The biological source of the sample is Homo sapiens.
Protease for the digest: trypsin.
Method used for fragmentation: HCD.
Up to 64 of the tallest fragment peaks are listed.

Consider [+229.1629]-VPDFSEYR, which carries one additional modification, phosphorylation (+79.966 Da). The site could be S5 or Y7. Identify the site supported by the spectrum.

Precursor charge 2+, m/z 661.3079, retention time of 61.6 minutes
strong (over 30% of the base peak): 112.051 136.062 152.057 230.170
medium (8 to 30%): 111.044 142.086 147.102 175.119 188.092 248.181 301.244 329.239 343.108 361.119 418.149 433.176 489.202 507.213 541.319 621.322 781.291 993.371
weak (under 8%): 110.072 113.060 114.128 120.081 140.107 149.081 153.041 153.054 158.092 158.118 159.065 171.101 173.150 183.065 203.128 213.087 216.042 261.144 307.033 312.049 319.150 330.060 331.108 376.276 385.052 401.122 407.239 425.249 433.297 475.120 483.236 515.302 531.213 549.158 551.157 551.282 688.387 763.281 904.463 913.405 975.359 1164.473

Take y(2) at 418.149 and b(6) at 904.463: this evidence fits Y7 and not S5. The modification is placed on Y7, which gives [+229.1629]-VPDFSEY[+79.9663]R.

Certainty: firm, 99%
Annotated peaks: 120.081 (imm(F)), 158.092 (y(1)-NH3), 175.119 (y(1)), 216.042 (imm(Y(ph))), 230.170 (tag ion), 301.244 (a(1)), 329.239 (b(1)), 401.122 (y(2)-NH3), 418.149 (y(2)), 541.319 (b(3)), 688.387 (b(4)), 763.281 (y(5)-H2O), 781.291 (y(5)), 904.463 (b(6)), 975.359 (y(7)-H2O), 993.371 (y(7))